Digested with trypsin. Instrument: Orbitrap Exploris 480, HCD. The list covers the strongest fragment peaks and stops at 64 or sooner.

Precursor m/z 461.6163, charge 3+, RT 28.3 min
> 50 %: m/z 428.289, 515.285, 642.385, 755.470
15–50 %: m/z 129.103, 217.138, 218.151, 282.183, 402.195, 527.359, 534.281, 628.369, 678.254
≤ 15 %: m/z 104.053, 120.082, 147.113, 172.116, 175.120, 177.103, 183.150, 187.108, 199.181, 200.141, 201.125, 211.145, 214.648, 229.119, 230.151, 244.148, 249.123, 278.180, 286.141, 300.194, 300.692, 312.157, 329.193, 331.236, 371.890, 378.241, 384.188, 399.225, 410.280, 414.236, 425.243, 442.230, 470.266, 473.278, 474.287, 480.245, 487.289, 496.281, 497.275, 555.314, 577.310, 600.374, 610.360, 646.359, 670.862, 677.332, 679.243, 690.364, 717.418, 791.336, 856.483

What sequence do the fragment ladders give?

The precursor at m/z 461.6163, charge 3+, has a neutral mass of 1381.827 Da.

Reading the y ions from the C-terminus, with water plus a proton (19.018) as the start:
y1 147.113: +128.095 = K
y2 218.151: +71.038 = A
y3 331.236: +113.085 = L/I
y4 428.289: +97.053 = P
y5 527.359: +99.070 = V
y6 642.385: +115.026 = D
y7 755.470: +113.085 = L/I
The gap from the last y ion to the whole peptide (MH+) is 627.36, which corresponds to residues left unassigned

b ladder, read from the N-terminal end, beginning with a proton (1.007):
b2 230.151: +229.144 = a gap (could be K + T, in either order)
b? 515.285: +285.134 = a gap (could be E + R, or V + W, in either order)
b? 628.369: +113.084 = L/I
b? 856.483: +228.114 = a gap (could be D + L/I, or E + V, in either order)

Together the steps give (229.144 Da)(285.134 Da)LLDVPLAK, with each open stretch written as its mass. L is written for L/I.

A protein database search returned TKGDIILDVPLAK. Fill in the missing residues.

229.144 = TK (calculated 229.143)
285.134 = GDI (calculated 285.132)
Total: 1381.818 Da calculated, 1381.827 Da from the precursor.

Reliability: high, 99%
Fragment annotation:
428.289 y4
515.285 b5
642.385 y6
755.470 y7
628.369 b6
527.359 y5
129.103 y1-H2O
218.151 y2
282.183 int(PLA)
487.289 a5
856.483 b8
497.275 b5-H2O
600.374 a6
211.145 int(PL)
229.119 int(DI)
610.360 b6-H2O
414.236 int(KGDI)
230.151 b2
183.150 int(PL-CO)
147.113 y1
286.141 int(GDI)
399.225 int(GDII)
384.188 b4-H2O
214.648 y4++
331.236 y3
312.157 int(DVP)
425.243 int(LDVP)
201.125 y2-NH3
410.280 y4-H2O
200.141 y2-H2O
378.241 y7++